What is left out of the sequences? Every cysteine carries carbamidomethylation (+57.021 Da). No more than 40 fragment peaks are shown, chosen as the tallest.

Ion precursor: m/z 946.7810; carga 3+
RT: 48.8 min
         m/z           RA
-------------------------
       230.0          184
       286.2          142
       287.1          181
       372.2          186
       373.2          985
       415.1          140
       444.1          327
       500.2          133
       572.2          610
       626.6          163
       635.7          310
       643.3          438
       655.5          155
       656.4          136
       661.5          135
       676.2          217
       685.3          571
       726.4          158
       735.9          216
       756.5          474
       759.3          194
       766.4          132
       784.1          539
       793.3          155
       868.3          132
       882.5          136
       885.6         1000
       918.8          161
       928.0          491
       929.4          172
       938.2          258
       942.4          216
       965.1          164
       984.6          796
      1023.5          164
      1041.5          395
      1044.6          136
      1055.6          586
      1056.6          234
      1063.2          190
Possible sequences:
1. EHATCGQTGVDNVQSAQAVELAGAAPEK	99%
Precursor error: -1.3 ppm | Matched intensity: 74% | Cleavages seen: 13 of 27 | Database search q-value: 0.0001 | Source protein: Midasin (Mdn1, A2ANY6) | Location: 5026-5053 | Protein's organism: Mus musculus | Neutral mass: 2837.321 Da | Stretches of unproven order: E1-G9, D11-N12, Q14-S15, A16-Q17, G23-A24, P26-K28
Ion assignments:
- 373.2: y3 +PEK
- 444.1: y4 +A
- 572.2: y6 +GA
- 643.3: y7 +A
- 756.5: y8 +L
- 885.6: y9 +E
- 984.6: y10 +V
- 1055.6: y11 +A
- 735.9: y15++
- 942.4: b9
- 1041.5: b10 +V
- 635.7: b12++ +DN
- 685.3: b13++ +V
- 793.3: b15++ +QS
- 928.0: b18++ +AQA
- 726.4: y15-H2O++
- 766.4: b7-H2O
- 868.3: b8-NH3
- 1023.5: b10-H2O
- 784.1: b7 or b15-H2O++
- 1056.6: y11 isotope

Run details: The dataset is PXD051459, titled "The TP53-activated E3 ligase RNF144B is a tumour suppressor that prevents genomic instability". The sample was sourced from Mus musculus. Experimental condition: material: oncogene-expressing (E1A, HRas G12V) mouse embryonic fibroblasts; genotype: control shRNA (Renilla); medium: DMEM with 10% FBS. The protease here was trypsin. For these measurements the instrument was Orbitrap Eclipse and fragmentation was done by HCD. The fragment scans are low resolution (about ±0.5 m/z).